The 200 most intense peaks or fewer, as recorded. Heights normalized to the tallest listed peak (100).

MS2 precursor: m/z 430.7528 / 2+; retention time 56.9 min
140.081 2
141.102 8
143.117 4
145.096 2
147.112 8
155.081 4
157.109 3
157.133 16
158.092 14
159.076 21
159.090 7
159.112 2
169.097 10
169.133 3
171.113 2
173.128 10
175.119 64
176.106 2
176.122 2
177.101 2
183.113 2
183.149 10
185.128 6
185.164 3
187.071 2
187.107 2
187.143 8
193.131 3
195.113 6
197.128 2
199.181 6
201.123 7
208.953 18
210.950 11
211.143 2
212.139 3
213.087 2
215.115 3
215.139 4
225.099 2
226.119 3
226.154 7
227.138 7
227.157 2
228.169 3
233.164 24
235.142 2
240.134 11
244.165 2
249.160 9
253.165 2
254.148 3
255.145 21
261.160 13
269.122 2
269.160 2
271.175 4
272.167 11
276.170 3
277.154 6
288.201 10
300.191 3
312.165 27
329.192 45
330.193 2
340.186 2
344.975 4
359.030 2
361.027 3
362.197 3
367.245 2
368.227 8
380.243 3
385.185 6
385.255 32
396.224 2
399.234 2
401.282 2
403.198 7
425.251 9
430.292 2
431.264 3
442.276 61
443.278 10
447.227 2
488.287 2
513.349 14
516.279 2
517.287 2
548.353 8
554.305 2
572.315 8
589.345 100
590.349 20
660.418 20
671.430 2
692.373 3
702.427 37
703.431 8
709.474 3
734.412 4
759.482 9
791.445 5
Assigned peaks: [(175.119, "y1"), (329.192, "y3"), (442.276, "y4"), (589.345, "y5"), (702.427, "y6"), (159.076, "b2"), (157.109, "y1-H2O"), (158.092, "y1-NH3"), (255.145, "y2-NH3"), (312.165, "y3-NH3"), (425.251, "y4-NH3"), (572.315, "y5-NH3"), (254.148, "b3-H2O"), (244.165, "a3"), (143.117, "int. LG-CO"), (155.081, "int. GP"), (157.133, "int. AI-CO"), (171.113, "int. LG"), (185.128, "int. AI"), (233.164, "int. IF-CO"), (261.160, "int. IF"), (431.264, "int. IFLG"), (176.122, "y1 isotope"), (330.193, "y3 isotope"), (443.278, "y4 isotope"), (590.349, "y5 isotope"), (703.431, "y6 isotope")]
Possible sequences:
- SAIFLGPR (99%)
PTMs: none
Formula: C40H65N11O10
Matched intensity: 57%
Bond coverage: 5 of 7
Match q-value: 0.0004
Protein's organism: Equus caballus
Precursor neutral mass: 859.491 Da
Order taken from the database: S1-A2, G6-P7

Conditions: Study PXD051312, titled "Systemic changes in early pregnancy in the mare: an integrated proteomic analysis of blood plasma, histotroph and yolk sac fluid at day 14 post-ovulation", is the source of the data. Sample source (organism): Equus caballus. Peptides were generated by digestion with trypsin. Fragmentation used: HCD.